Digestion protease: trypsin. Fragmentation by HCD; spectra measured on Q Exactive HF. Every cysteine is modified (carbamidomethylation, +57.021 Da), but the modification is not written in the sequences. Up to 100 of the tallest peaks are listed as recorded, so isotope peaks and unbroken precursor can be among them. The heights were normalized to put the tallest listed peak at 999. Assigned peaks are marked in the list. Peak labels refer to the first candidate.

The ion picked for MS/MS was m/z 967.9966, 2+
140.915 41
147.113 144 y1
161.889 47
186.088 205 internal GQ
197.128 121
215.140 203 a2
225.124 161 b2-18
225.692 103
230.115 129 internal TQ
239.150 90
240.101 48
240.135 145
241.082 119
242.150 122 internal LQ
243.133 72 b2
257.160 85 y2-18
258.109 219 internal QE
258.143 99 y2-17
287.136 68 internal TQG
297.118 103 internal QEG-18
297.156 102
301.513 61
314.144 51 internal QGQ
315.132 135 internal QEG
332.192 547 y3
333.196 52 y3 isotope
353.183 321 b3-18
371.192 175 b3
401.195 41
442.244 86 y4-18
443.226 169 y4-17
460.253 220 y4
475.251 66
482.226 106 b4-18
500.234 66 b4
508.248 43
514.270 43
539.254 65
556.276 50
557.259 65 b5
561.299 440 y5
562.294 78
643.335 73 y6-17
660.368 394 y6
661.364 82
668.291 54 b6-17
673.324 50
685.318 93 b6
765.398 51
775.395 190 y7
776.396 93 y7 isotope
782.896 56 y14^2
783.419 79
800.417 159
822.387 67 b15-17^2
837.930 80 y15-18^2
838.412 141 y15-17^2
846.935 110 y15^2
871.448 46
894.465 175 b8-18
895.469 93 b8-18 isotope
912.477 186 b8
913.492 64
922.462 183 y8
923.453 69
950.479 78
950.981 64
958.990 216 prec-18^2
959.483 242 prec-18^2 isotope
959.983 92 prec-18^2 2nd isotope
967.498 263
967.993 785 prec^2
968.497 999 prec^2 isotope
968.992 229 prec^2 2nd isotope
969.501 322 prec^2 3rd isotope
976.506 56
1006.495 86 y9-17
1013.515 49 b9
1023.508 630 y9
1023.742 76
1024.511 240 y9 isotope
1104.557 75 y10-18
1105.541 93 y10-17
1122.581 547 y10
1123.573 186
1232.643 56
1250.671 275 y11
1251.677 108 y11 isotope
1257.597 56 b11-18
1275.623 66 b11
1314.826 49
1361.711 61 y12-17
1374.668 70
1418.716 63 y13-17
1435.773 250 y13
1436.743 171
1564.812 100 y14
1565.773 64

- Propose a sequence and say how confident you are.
  - ELQEGQKVTFDVTQGQK, probability 99%

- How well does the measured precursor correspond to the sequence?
  Referenced to the computed m/z of 967.9945, the error is +2.1 ppm.